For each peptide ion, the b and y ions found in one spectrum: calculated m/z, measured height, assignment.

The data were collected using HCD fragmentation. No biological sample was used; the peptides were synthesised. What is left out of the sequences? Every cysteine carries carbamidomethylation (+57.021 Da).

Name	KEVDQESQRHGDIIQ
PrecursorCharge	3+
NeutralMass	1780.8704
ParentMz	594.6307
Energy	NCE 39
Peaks
* [147.076, 79.3] <y1>
* [258.145, 5.5] <b2>
* [260.160, 12.2] <y2>
* [357.213, 7.0] <b3>
* [472.240, 12.3] <b4>
* [600.299, 2.7] <b5>
* [619.300, 5.7] <b10(2+)>
* [647.810, 4.0] <b11(2+)>
* [705.324, 100.0] <b12(2+)>
* [729.341, 3.1] <b6>
* [761.866, 10.7] <b13(2+)>
* [1100.533, 2.4] <b9>

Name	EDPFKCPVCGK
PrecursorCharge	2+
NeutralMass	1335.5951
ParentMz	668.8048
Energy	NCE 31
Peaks
* [147.113, 10.1] <y1>
* [204.134, 11.9] <y2>
* [245.077, 6.1] <b2>
* [364.165, 26.0] <y3>
* [424.710, 6.6] <y7(2+)>
* [463.233, 1.6] <y4>
* [489.198, 1.5] <b4>
* [498.244, 5.9] <y8(2+)>
* [546.770, 100.0] <y9(2+)>
* [560.286, 28.3] <y5>
* [604.284, 6.4] <y10(2+)>
* [720.317, 31.4] <y6>
* [777.324, 2.1] <b6>
* [848.412, 21.1] <y7>
* [995.480, 11.9] <y8>
* [1092.533, 9.6] <y9>

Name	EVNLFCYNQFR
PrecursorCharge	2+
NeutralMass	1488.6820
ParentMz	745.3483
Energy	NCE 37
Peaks
* [175.119, 40.1] <y1>
* [229.118, 21.8] <b2>
* [322.187, 18.6] <y2>
* [343.161, 35.4] <b3>
* [450.246, 5.9] <y3>
* [456.245, 3.9] <b4>
* [564.289, 17.9] <y4>
* [727.352, 35.3] <y5>
* [887.383, 78.8] <y6>
* [1034.451, 100.0] <y7>
* [1147.535, 23.0] <y8>
* [1261.578, 25.9] <y9>